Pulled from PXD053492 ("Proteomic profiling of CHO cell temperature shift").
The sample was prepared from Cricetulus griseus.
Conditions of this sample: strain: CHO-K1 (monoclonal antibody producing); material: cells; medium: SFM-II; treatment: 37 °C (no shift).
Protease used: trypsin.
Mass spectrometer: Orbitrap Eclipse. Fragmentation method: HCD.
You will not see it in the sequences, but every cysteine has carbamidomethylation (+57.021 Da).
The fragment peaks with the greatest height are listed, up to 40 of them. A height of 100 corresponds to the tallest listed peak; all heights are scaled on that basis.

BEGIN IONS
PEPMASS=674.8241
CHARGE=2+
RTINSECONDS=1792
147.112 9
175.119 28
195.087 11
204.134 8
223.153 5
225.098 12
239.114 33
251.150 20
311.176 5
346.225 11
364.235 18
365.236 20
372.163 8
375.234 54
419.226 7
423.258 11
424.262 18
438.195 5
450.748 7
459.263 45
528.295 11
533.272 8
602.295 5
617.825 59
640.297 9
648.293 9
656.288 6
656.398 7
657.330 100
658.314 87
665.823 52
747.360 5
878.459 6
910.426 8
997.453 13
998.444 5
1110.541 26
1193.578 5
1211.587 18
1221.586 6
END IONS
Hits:
- HTLSYVDNNTGK (0.99)
Modifications: none | Molecular formula: C57H89N17O21 | Error: -6.1 ppm | Share of listed intensity explained: 26% | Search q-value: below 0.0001 | Neutral mass: 1347.634 Da | Order taken from the database: N9-T10
Annotation: 147.112: y1 | 204.134: y2 | 419.226: y4 | 533.272: y5 | 648.293: y6 | 747.360: y7 | 910.426: y8 | 997.453: y9 | 1110.541: y10 | 1211.587: y11 | 239.114: b2 | 602.295: b5 | 1193.578: y11-H2O | 665.823: prec-H2O²⁺